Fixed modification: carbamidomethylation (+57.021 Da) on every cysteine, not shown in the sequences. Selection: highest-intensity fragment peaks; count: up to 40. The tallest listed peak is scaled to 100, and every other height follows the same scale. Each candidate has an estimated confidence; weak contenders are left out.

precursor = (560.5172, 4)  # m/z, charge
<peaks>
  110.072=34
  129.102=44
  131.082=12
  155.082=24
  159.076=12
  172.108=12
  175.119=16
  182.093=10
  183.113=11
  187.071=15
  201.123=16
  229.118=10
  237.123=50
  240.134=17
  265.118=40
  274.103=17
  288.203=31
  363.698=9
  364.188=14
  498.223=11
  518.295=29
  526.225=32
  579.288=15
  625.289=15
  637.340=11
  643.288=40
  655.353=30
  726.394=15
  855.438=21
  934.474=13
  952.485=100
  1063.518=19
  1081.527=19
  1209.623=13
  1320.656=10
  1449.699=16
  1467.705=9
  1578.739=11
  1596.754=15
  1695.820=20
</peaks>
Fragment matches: immonium H at 110.072 | internal AS-CO at 131.082 | internal AS at 159.076 | a(2) at 172.108 | y(1) at 175.119 | b(2)-H2O at 182.093 | internal GE at 187.071 | internal EV-CO at 201.123 | internal EV at 229.118 | internal SGE at 274.103 | y(2) at 288.203 | y(6)^2+ at 363.698 | y(4) at 518.295 | b(6)-H2O at 526.225 | b(7)-H2O at 625.289 | y(5)-H2O at 637.340 | y(5) at 655.353 | y(6) at 726.394 | y(7) at 855.438 | y(8)-H2O at 934.474 | y(8) at 952.485 | y(9)-H2O at 1063.518 | y(9) at 1081.527 | y(10) at 1209.623 | y(11)-H2O at 1320.656 | y(12)-H2O at 1449.699 | y(12) at 1467.705 | y(13)-H2O at 1578.739 | y(13) at 1596.754 | y(14) at 1695.820
Possible sequences:
1. QAASGEVEEEKEPEAHTEIR [99%]
PTMs: none | Monoisotopic mass: 2238.0400 Da | Backbone bonds with an ion: 12 of 19 | Precursor neutral mass: 2238.040 Da | Residues the ladder does not order: Q1-E6, T17-E18

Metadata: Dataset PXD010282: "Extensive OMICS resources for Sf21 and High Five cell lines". Species listed for the study: Spodoptera frugiperda and Trichoplusia ni. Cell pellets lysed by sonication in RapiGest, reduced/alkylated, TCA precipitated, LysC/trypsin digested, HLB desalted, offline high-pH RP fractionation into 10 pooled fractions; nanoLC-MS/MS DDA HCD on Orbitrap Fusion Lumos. Experimental condition: strain: Sf21; material: cells; extract: tryptic peptides, high pH reversed-phase prefractionated; method: MaxQuant Andromeda peak list, HCD FTMS. Protein digestion was performed with trypsin. Fragments with a clear isotope pattern were recalculated as singly charged ions.